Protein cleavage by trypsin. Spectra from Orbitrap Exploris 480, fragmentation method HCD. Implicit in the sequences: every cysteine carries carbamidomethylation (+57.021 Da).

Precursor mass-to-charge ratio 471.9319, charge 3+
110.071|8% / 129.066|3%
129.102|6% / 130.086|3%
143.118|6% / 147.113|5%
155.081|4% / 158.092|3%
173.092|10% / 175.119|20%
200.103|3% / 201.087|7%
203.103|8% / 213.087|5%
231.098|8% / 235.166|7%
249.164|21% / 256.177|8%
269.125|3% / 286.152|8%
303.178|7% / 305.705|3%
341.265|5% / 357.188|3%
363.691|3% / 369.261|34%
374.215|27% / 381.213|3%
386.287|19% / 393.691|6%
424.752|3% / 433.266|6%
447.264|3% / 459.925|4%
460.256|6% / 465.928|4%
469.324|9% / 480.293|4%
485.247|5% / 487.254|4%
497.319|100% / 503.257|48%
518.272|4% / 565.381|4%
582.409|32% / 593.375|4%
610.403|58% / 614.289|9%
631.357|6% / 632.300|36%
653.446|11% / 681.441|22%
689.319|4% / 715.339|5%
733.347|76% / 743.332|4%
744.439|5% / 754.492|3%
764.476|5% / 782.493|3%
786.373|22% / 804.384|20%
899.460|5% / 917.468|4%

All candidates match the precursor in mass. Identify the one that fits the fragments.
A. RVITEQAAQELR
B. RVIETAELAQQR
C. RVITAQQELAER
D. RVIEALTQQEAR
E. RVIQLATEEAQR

Candidate E. Matches among the b and y ions: 3 for A, 4 for B, 3 for C, 4 for D and 16 for E.

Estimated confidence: confident, 99%
Ion assignments: 497.319 b(4)+; 733.347 y(6)+; 610.403 b(5)+; 503.257 y(4)+; 632.300 y(5)+; 369.261 b(3)+; 582.409 a(5)+; 374.215 y(3)+; 681.441 b(6)+; 786.373 y(7)-H2O+; 249.164 b(4)++; 175.119 y(1)+; 804.384 y(7)+; 653.446 a(6)+; 173.092 int(AT); 469.324 a(4)+; 614.289 y(5)-H2O+; 256.177 b(2)+; 231.098 int(TE); 203.103 int(TE-CO); 286.152 y(2)-NH3+; 303.178 y(2)+; 201.087 int(EA); 393.691 y(7)-H2O++; 764.476 b(7)-H2O+; 213.087 int(TE-H2O); 715.339 y(6)-H2O+; 485.247 y(4)-H2O+; 899.460 y(8)-H2O+; 341.265 a(3)+; 155.081 int(AT-H2O); 465.928 p-H2O+++; 593.375 b(5)-NH3+; 917.468 y(8)+; 480.293 b(4)-NH3+; 305.705 b(5)++; 782.493 b(7)+; 158.092 y(1)-NH3+; 357.188 y(3)-NH3+; 447.264 b(8)-H2O++; 754.492 a(7)+; 200.103 int(AQ)